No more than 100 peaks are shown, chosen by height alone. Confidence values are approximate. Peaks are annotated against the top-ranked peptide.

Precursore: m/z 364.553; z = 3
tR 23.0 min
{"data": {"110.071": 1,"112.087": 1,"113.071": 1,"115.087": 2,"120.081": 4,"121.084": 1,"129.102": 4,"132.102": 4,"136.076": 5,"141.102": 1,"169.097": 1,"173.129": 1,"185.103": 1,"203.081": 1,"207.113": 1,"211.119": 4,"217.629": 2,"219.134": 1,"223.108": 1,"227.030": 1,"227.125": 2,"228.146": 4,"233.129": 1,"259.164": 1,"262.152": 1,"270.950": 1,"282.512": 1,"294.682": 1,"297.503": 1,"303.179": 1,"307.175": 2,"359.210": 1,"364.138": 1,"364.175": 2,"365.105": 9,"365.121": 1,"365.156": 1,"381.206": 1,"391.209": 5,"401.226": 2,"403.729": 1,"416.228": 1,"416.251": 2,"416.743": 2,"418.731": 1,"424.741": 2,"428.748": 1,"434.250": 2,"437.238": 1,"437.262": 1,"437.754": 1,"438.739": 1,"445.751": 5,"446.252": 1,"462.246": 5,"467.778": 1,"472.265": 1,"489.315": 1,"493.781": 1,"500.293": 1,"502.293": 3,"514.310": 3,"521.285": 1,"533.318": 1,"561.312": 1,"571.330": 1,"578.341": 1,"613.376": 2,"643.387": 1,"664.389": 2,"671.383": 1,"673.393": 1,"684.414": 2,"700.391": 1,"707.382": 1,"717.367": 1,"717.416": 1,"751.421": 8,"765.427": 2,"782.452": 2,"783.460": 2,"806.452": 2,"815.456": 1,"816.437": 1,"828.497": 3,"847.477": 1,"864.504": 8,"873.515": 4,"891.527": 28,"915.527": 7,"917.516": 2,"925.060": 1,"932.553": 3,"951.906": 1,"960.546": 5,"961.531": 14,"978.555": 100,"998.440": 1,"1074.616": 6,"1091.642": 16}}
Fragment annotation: y1 = 132.102 | y2 = 219.134 | y7 = 864.504 | b2 = 228.146 | b3 = 391.209 | b4 = 462.246 | b5 = 561.312 | b6 = 717.416 | b6 2+ = 359.210 | b7 = 873.515 | b7 2+ = 437.262 | b8 = 960.546 | y4-NH3 = 514.310 | y5-NH3 = 613.376 | y6-NH3 = 684.414 | y7-NH3 = 847.477 | y8-NH3 2+ = 502.293 | b2-NH3 = 211.119 | b6-NH3 = 700.391 | b7-NH3 2+ = 428.748 | b8-NH3 2+ = 472.265 | a4 = 434.250 | a5 = 533.318 | a8 = 932.553 | precursor = 1091.642 | imm(R-NH3) = 112.087 | imm(Y) = 136.076
Match: ARYAVRRSL (99%)
Modified residues: none
Chemical formula: C47H82N18O12
Calculated mass: 1090.6360 Da
Matched intensity: 25%
Bonds covered: 7 of 8
From protein: Ankyrin repeat and SOCS box protein 8 (ASB8, Q9H765)
Residues: 254-262
Species: Homo sapiens
Neutral mass: 1090.637 Da
Residues whose order the peaks leave open: A1-R2

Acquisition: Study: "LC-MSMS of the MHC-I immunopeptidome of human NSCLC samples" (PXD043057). Organism of origin: Homo sapiens. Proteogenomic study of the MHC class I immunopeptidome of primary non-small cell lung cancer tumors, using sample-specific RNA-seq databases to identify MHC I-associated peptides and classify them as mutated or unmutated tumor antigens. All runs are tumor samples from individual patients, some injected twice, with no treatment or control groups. Prep note: protease digestion skipped. Instrument of acquisition: orbitrap.